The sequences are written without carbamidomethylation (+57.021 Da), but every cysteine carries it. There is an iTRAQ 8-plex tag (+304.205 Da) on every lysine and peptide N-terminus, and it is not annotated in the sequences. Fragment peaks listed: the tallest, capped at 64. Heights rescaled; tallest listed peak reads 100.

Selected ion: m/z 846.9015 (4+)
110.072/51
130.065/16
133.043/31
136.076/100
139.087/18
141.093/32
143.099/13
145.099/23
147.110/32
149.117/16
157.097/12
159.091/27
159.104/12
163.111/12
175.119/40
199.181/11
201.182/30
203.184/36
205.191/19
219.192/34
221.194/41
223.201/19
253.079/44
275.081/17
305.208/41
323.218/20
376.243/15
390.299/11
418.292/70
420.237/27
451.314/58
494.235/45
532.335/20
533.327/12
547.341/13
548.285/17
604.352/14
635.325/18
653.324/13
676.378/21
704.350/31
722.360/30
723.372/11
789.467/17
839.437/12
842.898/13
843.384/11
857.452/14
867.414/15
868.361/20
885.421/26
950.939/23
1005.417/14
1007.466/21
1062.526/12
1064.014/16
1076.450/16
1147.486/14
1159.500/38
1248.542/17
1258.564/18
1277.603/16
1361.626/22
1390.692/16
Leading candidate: DGASSYCGGVLITDSHVLTAAHCVDGFDR, probability 99%
Elemental formula: C136[13C]7H222N41[15N]O49S2; Precursor error: -1.4 ppm; Bond coverage: 17 of 28; Taxon: Penaeus vannamei; Precursor neutral mass: 3383.577 Da; Order not fixed by the main ion series: G2-S4, C7-G9, T13-D14, S15-V17, C23-D25, G26-D28
Annotation: 110.072 = H immonium; 133.043 = C(cam) immonium; 136.076 = Y immonium; 175.119 = y1; 275.081 = CGG internal; 420.237 = b1; 494.235 = y4; 635.325 = b4; 704.350 = b5-18; 722.360 = b5; 842.898 = y15^2; 867.414 = b6-18; 868.361 = y7; 885.421 = b6; 950.939 = y17^2; 1005.417 = y8; 1007.466 = y18^2; 1064.014 = y19^2; 1076.450 = y9; 1147.486 = y10; 1159.500 = b9; 1248.542 = y11; 1258.564 = b10; 1361.626 = y12

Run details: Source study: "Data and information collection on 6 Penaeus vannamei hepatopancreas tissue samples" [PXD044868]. The biological source of the sample is Penaeus vannamei. The sample: material: hepatopancreas; treatment: white spot syndrome virus infection; time: 12 h post infection. enzyme=trypsin. MS/MS acquired on Q Exactive HF.